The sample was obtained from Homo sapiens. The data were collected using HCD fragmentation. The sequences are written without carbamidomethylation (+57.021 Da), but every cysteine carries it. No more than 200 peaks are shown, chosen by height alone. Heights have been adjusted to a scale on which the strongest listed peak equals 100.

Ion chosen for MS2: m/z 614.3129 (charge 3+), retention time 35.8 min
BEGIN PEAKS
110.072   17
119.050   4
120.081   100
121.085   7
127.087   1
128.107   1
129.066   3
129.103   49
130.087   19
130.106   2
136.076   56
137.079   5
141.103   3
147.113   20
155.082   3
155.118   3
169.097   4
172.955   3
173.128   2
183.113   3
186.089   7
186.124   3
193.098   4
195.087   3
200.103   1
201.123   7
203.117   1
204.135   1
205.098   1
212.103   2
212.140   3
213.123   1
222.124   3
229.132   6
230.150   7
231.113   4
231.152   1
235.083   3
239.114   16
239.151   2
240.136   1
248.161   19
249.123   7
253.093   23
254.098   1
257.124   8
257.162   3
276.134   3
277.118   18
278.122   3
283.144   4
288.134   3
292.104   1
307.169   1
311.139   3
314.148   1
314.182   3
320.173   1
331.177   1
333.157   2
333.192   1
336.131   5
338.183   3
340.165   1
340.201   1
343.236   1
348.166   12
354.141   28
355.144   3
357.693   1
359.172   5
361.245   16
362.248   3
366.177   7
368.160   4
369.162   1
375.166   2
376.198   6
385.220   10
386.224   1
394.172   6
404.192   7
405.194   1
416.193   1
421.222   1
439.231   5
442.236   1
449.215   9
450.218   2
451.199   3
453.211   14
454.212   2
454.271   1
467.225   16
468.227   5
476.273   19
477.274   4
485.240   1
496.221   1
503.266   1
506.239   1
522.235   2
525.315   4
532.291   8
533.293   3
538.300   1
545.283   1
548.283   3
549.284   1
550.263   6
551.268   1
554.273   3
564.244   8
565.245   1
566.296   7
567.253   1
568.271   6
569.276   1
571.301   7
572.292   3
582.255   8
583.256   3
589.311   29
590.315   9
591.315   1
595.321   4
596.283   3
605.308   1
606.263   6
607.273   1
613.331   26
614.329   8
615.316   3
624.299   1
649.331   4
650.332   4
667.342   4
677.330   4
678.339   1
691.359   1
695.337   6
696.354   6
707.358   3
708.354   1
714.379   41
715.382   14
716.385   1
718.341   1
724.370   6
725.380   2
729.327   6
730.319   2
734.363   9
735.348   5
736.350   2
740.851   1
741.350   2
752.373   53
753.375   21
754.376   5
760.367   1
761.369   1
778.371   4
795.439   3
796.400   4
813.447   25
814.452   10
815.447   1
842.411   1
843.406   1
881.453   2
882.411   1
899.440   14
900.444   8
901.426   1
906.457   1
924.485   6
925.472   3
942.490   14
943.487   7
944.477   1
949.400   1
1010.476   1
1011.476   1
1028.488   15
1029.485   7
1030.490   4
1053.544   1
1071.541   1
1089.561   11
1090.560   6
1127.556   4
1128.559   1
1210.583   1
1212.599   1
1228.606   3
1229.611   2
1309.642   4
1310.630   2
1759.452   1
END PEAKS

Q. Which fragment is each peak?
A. {"147.11": "y1", "248.16": "y2", "361.25": "y3", "476.27": "y4", "307.17": "y5^2", "714.38": "y6", "357.69": "y6^2", "813.45": "y7", "942.49": "y8", "1089.56": "y9", "545.28": "y9^2", "1309.64": "y11", "186.12": "b2", "257.16": "b3", "314.18": "b4", "385.22": "b5", "532.29": "b6", "589.31": "b7", "752.37": "b8", "899.44": "b9", "1028.49": "b10", "1127.56": "b11", "1228.61": "b12", "740.85": "b14^2", "129.10": "y1-H2O", "130.09": "y1-NH3", "230.15": "y2-H2O", "343.24": "y3-H2O", "595.32": "y5-H2O", "795.44": "y7-H2O", "924.49": "y8-H2O", "925.47": "y8-NH3", "1071.54": "y9-H2O", "169.10": "b2-NH3", "239.15": "b3-H2O", "240.14": "b3-NH3", "120.08": "b3-H2O^2", "571.30": "b7-H2O", "734.36": "b8-H2O", "735.35": "b8-NH3", "882.41": "b9-NH3", "1010.48": "b10-H2O", "1210.58": "b12-H2O", "129.07": "int. GA", "173.13": "int. VT-CO", "183.11": "int. VT-H2O", "186.09": "int. GAG", "200.10": "int. AGA", "201.12": "int. VT", "205.10": "int. FG", "239.11": "int. TH", "249.12": "int. FE-CO", "253.09": "int. HD", "257.12": "int. GAGA", "276.13": "int. GAF", "277.12": "int. FE", "283.14": "int. YF-CO", "311.14": "int. YF", "320.17": "int. VTH-H2O", "333.16": "int. GAFG", "336.13": "int. THD-H2O", "338.18": "int. VTH", "354.14": "int. THD", "366.18": "int. HDI", "368.16": "int. FGY", "453.21": "int. VTHD", "467.23": "int. EVTH", "110.07": "immonium H", "136.08": "immonium Y", "130.11": "y1-H2O iso1", "137.08": "immonium Y iso1", "231.15": "y2-H2O iso1", "254.10": "int. HD iso1", "278.12": "int. FE iso1", "355.14": "int. THD iso1", "362.25": "y3 iso1", "369.16": "int. FGY iso1", "386.22": "b5 iso1", "454.21": "int. VTHD iso1", "468.23": "int. EVTH iso1", "477.27": "y4 iso1", "533.29": "b6 iso1", "590.32": "b7 iso1", "591.32": "b7 iso2", "715.38": "y6 iso1", "716.39": "y6 iso2", "736.35": "b8-NH3 iso1", "741.35": "b14^2 iso1", "753.38": "b8 iso1", "754.38": "b8 iso2", "814.45": "y7 iso1", "900.44": "b9 iso1", "943.49": "y8 iso1", "1011.48": "b10-H2O iso1", "1029.49": "b10 iso1", "1030.49": "b10 iso2", "1090.56": "y9 iso1", "1128.56": "b11 iso1", "1229.61": "b12 iso1"}

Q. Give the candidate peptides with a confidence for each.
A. KGAGAFGYFEVTHDITK
Confidence: confident, 99%

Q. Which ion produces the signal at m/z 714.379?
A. The signal at m/z 714.379 corresponds to y6, namely the last 6 residues (THDITK), charge 1+.

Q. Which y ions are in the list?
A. y1, y2, y3, y4, y5, y6, y7, y8, y9 and y11.

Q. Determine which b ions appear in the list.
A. b2, b3, b4, b5, b6, b7, b8, b9, b10, b11, b12 and b14.